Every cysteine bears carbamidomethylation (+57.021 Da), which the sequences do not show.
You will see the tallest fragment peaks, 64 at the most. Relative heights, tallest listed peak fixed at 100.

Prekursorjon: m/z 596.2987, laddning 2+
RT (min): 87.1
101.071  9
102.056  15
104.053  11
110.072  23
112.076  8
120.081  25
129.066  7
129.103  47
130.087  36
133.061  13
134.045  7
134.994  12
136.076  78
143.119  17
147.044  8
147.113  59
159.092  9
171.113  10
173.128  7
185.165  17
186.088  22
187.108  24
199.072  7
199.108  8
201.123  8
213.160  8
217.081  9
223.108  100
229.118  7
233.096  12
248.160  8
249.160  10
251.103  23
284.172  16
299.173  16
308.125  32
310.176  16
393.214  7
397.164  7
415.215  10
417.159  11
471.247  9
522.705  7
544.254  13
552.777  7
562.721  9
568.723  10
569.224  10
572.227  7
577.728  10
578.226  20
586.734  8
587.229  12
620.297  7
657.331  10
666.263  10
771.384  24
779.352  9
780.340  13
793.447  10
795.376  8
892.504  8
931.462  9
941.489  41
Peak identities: y1 +K = 147.113; y2 +H = 284.172; y3 +M = 415.215; y4 +E = 544.254; y5 +I = 657.331; y6 +N = 771.384; y8 +GL = 941.489; y8^2+ = 471.247; y9^2+ +Y = 552.777; b2 +SY = 251.103; b3 +G = 308.125; y1-H2O = 129.103; y1-NH3 = 130.087; b2-H2O = 233.096; a2 = 223.108; int GL-CO = 143.119; int GL = 171.113; imm E = 102.056; imm M = 104.053; imm H = 110.072; imm Y = 136.076
ID: SYGLNIEMHK 99%
Precursor error: +6.2 ppm; Backbone bonds with an ion: 9 of 9; Measured neutral mass: 1190.583 Da; Residues the ladder does not order: none

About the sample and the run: organism=Homo sapiens. Precursor fragmentation: HCD.